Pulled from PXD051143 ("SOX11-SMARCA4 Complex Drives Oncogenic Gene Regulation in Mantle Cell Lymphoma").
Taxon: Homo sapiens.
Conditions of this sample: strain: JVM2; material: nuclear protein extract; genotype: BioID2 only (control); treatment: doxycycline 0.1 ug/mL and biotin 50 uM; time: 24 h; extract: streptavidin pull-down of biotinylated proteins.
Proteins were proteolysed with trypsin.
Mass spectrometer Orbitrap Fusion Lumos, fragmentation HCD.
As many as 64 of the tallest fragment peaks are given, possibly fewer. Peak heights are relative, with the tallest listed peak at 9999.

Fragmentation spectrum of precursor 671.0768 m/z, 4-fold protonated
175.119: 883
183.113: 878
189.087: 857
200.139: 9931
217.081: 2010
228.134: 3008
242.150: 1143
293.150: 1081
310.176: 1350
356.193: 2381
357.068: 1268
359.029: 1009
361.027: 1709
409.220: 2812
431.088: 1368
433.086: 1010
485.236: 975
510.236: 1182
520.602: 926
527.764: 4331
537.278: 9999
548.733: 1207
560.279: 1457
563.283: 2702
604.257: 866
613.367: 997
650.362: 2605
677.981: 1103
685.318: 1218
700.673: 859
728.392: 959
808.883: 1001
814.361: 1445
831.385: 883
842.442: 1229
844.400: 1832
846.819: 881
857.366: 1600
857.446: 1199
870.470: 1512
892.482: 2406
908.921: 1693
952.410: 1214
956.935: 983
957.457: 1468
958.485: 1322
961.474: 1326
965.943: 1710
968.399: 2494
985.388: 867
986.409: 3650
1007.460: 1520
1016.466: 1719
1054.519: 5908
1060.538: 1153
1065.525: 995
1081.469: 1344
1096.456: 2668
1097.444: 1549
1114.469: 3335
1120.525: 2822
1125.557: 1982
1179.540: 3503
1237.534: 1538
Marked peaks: y1 +R (175.119), y3 +SF (409.220), y4 +Q (537.278), y5 +L (650.362), y9 (1065.525), b12²⁺ (808.883), b13²⁺ +A (844.400), b14²⁺ +E (908.921), b15²⁺ +N (965.943), b16²⁺ +T (1016.466), b16³⁺ (677.981), b15-H2O²⁺ (956.935), b16-H2O²⁺ (1007.460)
Best match: EK[+57.0215]LQEEM[+15.9949]LQREEAENTLQSFR
ID confidence: 25%